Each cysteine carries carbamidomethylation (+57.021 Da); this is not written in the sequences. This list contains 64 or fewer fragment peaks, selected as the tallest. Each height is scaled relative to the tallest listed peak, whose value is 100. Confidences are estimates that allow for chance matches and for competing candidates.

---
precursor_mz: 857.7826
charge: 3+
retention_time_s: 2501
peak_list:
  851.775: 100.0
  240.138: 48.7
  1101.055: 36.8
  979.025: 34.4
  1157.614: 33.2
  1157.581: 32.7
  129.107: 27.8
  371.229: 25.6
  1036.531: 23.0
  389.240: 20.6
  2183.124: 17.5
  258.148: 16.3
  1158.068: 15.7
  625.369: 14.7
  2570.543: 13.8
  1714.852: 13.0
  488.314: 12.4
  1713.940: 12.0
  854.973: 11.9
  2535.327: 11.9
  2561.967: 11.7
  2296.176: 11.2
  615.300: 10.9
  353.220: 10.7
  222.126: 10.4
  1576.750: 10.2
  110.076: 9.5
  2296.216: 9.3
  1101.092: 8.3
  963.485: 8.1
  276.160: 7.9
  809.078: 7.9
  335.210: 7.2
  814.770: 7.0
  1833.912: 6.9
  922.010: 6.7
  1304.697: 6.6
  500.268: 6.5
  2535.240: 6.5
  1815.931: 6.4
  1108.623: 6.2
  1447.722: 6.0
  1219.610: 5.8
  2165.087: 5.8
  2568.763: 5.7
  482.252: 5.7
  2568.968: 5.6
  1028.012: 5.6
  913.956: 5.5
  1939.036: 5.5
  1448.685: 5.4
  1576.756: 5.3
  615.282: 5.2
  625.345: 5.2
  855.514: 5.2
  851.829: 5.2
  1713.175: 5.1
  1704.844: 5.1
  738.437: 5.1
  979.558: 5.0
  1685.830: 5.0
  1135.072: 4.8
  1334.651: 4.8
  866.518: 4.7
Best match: EKIEDNGNFRLFLEQIHVLEK
ID confidence: almost certain
Mods: none
Molecular formula: C116H183N31O35
Calculated mass: 2570.3493 Da
Precursor mass error: -9.1 ppm
Explained intensity: 59%
Bond coverage: 12 of 20
Precursor neutral mass: 2570.326 Da
Explained peaks:
851.775 → precursor-H2O^3
240.138 → b2-H2O
1101.055 → y18^2
979.025 → y16^2
1157.614 → y19^2
371.229 → b3
1036.531 → y17^2
389.240 → y3
2183.124 → b18
258.148 → b2
625.369 → y5
488.314 → y4
615.300 → b5
353.220 → b3-H2O
2296.216 → b19
276.160 → y2
1833.912 → b15
922.010 → y15^2
500.268 → b4
1815.931 → b15-H2O
1108.623 → y9
2165.087 → b18-H2O
482.252 → b4-H2O
1939.036 → y16-H2O
738.437 → y6
866.518 → y7

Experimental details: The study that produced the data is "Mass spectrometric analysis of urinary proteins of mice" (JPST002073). The sample was obtained from Mus musculus. Conditions of this sample: material: urine. Digestion protease: trypsin. The peptides were measured on TripleTOF 5600.